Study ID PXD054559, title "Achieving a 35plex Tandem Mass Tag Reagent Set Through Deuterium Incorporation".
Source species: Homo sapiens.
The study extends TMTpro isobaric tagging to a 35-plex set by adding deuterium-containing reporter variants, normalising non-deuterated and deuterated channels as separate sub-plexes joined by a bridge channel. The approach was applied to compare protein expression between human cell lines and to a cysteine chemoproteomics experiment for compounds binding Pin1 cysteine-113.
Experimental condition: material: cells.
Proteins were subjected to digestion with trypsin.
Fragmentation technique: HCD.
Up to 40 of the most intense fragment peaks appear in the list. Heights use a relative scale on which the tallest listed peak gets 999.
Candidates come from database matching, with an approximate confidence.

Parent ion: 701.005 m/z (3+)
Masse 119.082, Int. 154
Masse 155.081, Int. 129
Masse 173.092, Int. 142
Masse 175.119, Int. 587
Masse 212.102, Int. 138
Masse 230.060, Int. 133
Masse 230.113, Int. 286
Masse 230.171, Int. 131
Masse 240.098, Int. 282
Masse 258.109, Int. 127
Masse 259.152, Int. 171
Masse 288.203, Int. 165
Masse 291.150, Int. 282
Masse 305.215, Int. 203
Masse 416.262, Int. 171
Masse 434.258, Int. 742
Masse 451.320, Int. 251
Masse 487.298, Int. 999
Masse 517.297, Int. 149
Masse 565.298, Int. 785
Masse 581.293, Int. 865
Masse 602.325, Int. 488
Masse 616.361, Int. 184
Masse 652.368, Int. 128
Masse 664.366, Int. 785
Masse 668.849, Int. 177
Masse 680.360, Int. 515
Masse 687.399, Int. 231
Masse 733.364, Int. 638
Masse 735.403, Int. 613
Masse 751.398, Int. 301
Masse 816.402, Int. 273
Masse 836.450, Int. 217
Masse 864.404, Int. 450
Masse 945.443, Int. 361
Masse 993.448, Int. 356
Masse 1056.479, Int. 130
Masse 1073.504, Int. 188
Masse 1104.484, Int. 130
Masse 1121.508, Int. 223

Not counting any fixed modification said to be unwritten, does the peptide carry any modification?
Yes, this peptide carries a TMTpro tag on the N-terminus and oxidation on M2.

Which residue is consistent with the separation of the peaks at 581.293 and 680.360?
The gap amounts to 99.067; the matching residue is valine (V) at residue mass 99.068.

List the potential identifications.
[+304.2071]-EM[+15.9949]VATQQEMMDAQLR (99%)

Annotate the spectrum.
internal AT-H2O	155.081
internal AT	173.092
y1	175.119
internal TQ-H2O	212.102
internal TQ	230.113
internal QE-H2O	240.098
internal QE	258.109
y2	288.203
whole tag	305.215
y3	416.262
b1	434.258
y4	487.298
b2-CH4SO	517.297
b2	581.293
y5	602.325
b3-CH4SO	616.361
a3	652.368
b3	680.360
b4-CH4SO	687.399
y6	733.364
b4	751.398
y7	864.404
y8	993.448
y9-NH3	1104.484
y9	1121.508

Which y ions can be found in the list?
y1, y2, y3, y4, y5, y6, y7, y8 and y9.